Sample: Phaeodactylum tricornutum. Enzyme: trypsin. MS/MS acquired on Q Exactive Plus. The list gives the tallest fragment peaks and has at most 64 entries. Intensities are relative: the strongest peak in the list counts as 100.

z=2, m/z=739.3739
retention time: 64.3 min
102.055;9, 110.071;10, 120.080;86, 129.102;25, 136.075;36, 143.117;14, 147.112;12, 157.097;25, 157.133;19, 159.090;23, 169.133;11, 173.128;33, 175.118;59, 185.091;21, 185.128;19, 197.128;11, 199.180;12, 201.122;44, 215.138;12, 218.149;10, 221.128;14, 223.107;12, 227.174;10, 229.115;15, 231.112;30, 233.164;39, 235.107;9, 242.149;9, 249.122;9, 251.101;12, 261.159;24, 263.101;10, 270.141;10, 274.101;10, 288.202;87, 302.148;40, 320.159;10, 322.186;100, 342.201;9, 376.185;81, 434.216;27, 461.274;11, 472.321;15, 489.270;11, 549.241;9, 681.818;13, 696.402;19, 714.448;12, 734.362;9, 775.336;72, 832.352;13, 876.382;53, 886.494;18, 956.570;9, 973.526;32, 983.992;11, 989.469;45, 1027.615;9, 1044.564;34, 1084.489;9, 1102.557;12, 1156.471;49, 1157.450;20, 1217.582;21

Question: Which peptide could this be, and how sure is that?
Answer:
1. IFDILTPEDVC(+57.02)R - 0.99

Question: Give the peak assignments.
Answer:
mz,ion
102.06,immonium E
120.08,immonium F
175.12,y1
233.16,a2
261.16,b2
342.20,int. DIL
376.19,b3
434.22,y3
461.27,a4
489.27,b4
549.24,y4
775.34,y6
876.38,y7
989.47,y8
1102.56,y9
1217.58,y10